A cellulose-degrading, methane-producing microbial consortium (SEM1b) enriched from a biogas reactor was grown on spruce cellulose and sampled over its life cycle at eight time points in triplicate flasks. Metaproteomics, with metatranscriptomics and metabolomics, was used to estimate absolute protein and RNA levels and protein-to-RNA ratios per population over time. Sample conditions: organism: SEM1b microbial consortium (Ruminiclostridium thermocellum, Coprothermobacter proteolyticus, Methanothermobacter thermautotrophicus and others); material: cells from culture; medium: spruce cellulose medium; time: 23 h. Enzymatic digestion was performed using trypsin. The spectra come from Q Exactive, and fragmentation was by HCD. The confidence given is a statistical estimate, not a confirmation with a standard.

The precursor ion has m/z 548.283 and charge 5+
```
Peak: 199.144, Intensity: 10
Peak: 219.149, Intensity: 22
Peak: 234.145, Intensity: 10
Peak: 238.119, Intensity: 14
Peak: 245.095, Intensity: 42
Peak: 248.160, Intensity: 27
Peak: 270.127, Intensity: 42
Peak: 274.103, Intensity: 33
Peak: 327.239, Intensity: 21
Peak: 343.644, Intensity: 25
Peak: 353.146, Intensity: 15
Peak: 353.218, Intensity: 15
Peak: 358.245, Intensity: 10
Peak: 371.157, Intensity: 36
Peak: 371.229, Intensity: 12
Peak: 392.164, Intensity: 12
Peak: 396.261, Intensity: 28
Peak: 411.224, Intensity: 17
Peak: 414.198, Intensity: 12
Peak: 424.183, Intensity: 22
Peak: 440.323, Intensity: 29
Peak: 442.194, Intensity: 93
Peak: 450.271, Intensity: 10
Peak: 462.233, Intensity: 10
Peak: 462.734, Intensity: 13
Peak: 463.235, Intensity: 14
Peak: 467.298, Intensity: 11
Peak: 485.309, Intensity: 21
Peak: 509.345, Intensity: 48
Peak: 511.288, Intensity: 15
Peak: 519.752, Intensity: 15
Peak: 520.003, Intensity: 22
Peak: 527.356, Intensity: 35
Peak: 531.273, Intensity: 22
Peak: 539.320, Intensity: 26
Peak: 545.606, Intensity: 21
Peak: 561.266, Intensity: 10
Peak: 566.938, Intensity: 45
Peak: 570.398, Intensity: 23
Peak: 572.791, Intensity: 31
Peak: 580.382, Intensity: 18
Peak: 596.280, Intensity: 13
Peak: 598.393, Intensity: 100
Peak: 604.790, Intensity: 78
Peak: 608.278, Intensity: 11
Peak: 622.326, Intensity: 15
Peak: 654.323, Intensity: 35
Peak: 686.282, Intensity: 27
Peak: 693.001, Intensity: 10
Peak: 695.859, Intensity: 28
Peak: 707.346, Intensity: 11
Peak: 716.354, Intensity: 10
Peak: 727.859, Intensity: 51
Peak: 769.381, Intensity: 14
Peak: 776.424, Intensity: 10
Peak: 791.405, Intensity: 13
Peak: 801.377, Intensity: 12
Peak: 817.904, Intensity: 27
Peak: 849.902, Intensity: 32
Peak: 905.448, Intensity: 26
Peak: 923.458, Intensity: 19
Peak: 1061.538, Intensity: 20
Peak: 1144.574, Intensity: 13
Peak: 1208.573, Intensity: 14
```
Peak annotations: {"598.393": "b6", "442.194": "int. PSADA", "604.790": "y10++", "727.859": "y12++", "509.345": "b5-H2O", "566.938": "y14+++", "245.095": "int. PM[+15.9949]", "371.157": "int. PSAD", "654.323": "y11++", "527.356": "b5", "274.103": "int. SAD", "849.902": "y14++", "572.791": "y10-CH4SO++", "440.323": "b4", "695.859": "y12-CH4SO++", "248.160": "y2", "817.904": "y14-CH4SO++", "905.448": "y7", "539.320": "y4", "570.398": "a6", "531.273": "y9++", "327.239": "b3", "1061.538": "y9", "580.382": "b6-H2O", "411.224": "y3", "511.288": "b11-H2O++", "622.326": "y11-CH4SO++", "769.381": "y13-CH4SO++", "1208.573": "y10", "596.280": "y10-NH3++", "791.405": "y6", "1144.574": "y10-CH4SO", "801.377": "y13++", "371.229": "int. VISA", "392.164": "int. PM[+15.9949]F", "199.144": "int. VV"}
Potential peptides:
* KVVISAPSADAPM[+15.9949]FVM[+15.9949]GVNHDKYTK, probability 99%
PTMs: oxidation on M13 and oxidation on M16
Chemical formula: C121H193N31O37S2
Calculated mass: 2736.3615 Da
Cleavages seen: 15 of 24
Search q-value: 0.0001
Protein: Glyceraldehyde-3-phosphate dehydrogenase (Cthe_0137, A3DBP9)
Location: 117-141
Stretches of unproven order: K1-V3, P7-A11, G17-V18, H20-D21, T24-K25